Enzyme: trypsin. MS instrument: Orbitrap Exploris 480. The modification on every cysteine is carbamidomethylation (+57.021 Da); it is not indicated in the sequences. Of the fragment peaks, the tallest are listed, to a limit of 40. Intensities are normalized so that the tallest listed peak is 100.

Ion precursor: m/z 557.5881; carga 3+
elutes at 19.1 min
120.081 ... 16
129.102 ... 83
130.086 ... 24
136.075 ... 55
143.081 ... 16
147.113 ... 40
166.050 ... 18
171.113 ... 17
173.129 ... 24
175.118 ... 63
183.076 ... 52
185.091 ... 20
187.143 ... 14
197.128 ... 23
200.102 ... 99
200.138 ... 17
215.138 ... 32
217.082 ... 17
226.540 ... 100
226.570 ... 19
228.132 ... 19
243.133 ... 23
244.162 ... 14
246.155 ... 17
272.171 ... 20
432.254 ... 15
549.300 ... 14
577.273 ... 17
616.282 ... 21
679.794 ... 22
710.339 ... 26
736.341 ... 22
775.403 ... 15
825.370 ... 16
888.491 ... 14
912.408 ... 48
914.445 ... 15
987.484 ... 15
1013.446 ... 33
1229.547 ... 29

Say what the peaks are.
147.113 y1 +K | 432.254 y3 +RE | 710.339 y5 +YD | 825.370 y6 +D | 912.408 y7 +S | 1013.446 y8 +T | 1229.547 y10 +N(+0.98)T | 679.794 y11^2 +E | 736.341 y12^2 +I | 200.102 b2 +AQ | 129.102 y1-H2O | 130.086 y1-NH3 | 183.076 b2-NH3 | 215.138 int(IE-CO) | 217.082 int(N(+0.98)T) | 243.133 int(IE) | 136.075 immonium Y

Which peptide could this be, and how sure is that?
AQIEN(+0.98)TTSDYDREK
Estimated confidence: 0.95
Competing matches: -

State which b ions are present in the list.
b2.